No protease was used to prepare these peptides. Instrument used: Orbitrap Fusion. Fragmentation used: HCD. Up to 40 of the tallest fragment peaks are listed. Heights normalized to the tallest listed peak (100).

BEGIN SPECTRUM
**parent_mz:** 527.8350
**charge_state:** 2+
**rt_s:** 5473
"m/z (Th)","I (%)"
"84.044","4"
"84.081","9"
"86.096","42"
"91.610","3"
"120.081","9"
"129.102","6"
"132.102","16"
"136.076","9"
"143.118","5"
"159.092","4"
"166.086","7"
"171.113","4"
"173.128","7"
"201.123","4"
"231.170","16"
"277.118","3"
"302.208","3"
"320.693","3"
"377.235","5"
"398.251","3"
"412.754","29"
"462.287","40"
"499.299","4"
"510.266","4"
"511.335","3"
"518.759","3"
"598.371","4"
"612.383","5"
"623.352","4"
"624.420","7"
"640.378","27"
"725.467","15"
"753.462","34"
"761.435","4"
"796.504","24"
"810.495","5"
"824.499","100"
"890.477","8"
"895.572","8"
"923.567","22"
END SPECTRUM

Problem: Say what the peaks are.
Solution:
132.102 → y1
231.170 → y2
302.208 → y3
398.251 → b3
640.378 → b5
320.693 → b5²⁺
753.462 → b6
377.235 → b6²⁺
824.499 → b7
412.754 → b7²⁺
923.567 → b8
462.287 → b8²⁺
510.266 → b4-NH3
623.352 → b5-NH3
612.383 → a5
725.467 → a6
796.504 → a7
895.572 → a8
143.118 → internal-AV-CO
171.113 → internal-AV
84.044 → imm E-H2O
86.096 → imm L/I

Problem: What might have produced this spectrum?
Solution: RLQELLAVL
Assignment confidence: 99%

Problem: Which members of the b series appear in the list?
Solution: b3, b5, b6, b7 and b8.